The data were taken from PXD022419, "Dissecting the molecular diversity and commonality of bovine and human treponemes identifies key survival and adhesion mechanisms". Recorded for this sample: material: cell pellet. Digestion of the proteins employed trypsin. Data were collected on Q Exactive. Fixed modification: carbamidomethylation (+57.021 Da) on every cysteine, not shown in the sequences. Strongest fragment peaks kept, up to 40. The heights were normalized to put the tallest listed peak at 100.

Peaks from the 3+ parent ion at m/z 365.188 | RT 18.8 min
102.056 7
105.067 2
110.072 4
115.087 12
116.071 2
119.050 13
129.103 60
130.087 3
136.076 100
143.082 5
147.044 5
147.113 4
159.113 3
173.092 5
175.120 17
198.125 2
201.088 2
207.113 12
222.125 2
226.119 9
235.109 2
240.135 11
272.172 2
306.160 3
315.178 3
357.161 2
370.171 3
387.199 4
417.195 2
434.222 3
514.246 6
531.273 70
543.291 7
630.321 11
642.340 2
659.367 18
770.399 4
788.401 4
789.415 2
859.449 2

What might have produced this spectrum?
#1 YAAEKPQMR | high

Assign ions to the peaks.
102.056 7 imm(E)
105.067 2 none
110.072 4 none
115.087 12 AA-CO internal
116.071 2 none
119.050 13 none
129.103 60 none
130.087 3 none
136.076 100 imm(Y)
143.082 5 AA internal
147.044 5 none
147.113 4 none
159.113 3 none
173.092 5 AE-CO internal
175.120 17 y1
198.125 2 PQ-CO internal
201.088 2 AE internal
207.113 12 a2
222.125 2 none
226.119 9 PQ internal
235.109 2 b2
240.135 11 none
272.172 2 none
306.160 3 y2
315.178 3 none
357.161 2 PQM internal
370.171 3 none
387.199 4 none
417.195 2 y3-NH3
434.222 3 y3
514.246 6 y4-NH3
531.273 70 y4
543.291 7 none
630.321 11 none
642.340 2 y5-NH3
659.367 18 y5
770.399 4 y6-H2O
788.401 4 b7
789.415 2 none
859.449 2 y7

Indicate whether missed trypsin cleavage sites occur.
Zero.

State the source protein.
thymidine phosphorylase (HMPREF9195_00542, A0AA87TFQ6, Treponema medium), residues 423 to 431.

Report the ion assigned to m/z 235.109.
The peak at m/z 235.109 is the ion b2, which here means the first 2 residues (YA), charge 1+.

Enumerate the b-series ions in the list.
b2 and b7.